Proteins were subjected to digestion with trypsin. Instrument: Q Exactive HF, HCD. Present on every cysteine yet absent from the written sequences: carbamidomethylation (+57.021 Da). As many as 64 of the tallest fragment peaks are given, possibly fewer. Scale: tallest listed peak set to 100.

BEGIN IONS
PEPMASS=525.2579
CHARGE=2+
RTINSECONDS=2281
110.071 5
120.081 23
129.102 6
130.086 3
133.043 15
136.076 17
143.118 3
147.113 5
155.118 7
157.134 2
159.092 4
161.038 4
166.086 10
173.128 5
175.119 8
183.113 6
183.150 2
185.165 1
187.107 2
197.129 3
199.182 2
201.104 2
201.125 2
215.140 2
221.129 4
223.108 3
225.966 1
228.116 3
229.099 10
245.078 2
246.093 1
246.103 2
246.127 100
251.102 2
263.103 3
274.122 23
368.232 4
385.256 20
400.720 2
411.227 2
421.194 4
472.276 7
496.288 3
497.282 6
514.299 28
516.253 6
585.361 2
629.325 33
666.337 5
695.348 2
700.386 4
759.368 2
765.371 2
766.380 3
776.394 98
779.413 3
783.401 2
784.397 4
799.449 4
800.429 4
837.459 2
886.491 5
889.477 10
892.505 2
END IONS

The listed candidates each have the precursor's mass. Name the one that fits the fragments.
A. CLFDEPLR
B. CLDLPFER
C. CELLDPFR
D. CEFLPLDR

CLFDEPLR, choice A.

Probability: 0.99
Ion assignments:
  120.081 Imm-F
  133.043 a1
  175.119 y1
  245.078 internal DE
  246.127 a2
  263.103 internal FD
  274.122 b2
  368.232 y3-17
  385.256 y3
  421.194 b3
  496.288 y4-18
  514.299 y4
  516.253 parent-18^2+
  629.325 y5
  759.368 y6-17
  776.394 y6
  889.477 y7
Likely co-fragmented peptide: YSVDIPLDK, charge 2, m/z 525.28; its peaks: y1 147.113, b2 251.102, y4 472.276, y5 585.361, y6 700.386, y8 886.491